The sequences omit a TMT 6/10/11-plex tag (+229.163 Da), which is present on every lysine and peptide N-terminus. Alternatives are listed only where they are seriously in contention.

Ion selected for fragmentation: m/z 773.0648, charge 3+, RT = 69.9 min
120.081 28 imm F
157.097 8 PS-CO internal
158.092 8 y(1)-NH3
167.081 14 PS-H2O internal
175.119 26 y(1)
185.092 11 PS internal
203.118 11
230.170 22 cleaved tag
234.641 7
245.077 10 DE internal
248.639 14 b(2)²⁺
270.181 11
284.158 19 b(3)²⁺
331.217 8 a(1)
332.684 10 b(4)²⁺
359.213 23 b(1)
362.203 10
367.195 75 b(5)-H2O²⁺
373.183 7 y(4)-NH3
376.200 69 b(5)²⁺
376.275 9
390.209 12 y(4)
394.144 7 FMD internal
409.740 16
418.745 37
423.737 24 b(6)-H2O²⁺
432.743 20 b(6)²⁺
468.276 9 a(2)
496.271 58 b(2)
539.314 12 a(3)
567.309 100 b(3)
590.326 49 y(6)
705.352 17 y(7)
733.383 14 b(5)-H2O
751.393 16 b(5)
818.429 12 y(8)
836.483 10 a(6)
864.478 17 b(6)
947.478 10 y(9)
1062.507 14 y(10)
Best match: EHAPSIIFMDEIDSIGSAR, probability 99%
Molecular formula: C98[13C]4H162N25[15N]O33S | Theoretical neutral mass: 2316.1623 Da | Error: +4.4 ppm | Share of listed intensity explained: 88% | Bonds covered: 13 of 18 | Precursor neutral mass: 2316.173 Da

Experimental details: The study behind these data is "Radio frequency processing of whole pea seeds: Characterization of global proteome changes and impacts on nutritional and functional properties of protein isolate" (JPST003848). The sample under study is from Lathyrus oleraceus subsp. oleraceus. Recorded for this sample: material: seed protein isolate. The digesting enzyme was trypsin. The instrument in this experiment was Q Exactive; ions were fragmented by HCD.